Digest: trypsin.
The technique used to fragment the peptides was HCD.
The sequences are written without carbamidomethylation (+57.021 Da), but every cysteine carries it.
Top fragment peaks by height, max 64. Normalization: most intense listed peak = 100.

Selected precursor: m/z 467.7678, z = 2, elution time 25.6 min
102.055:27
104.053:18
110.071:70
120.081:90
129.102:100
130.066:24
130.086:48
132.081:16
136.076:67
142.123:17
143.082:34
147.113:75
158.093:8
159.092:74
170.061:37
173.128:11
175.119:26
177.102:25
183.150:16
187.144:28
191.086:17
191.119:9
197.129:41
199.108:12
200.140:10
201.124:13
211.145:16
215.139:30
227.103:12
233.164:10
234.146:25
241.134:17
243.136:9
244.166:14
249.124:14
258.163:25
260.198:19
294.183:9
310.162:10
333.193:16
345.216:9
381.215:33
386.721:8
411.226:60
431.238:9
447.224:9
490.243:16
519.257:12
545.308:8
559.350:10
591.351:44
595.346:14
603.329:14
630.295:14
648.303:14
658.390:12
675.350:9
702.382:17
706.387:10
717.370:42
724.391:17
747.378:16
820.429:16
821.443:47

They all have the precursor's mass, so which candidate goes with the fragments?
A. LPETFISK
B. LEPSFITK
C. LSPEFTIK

A (LPETFISK). Count the b and y ions that match: 7 for A, 5 for B and 5 for C.

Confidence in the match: 95%
Annotation:
y1	147.11
y2	234.15
y5	595.35
y6	724.39
y7	821.44
y7(2+)	411.23
b2	211.15
y1-H2O	129.10
y1-NH3	130.09
a2	183.15
imm(E)	102.06
imm(F)	120.08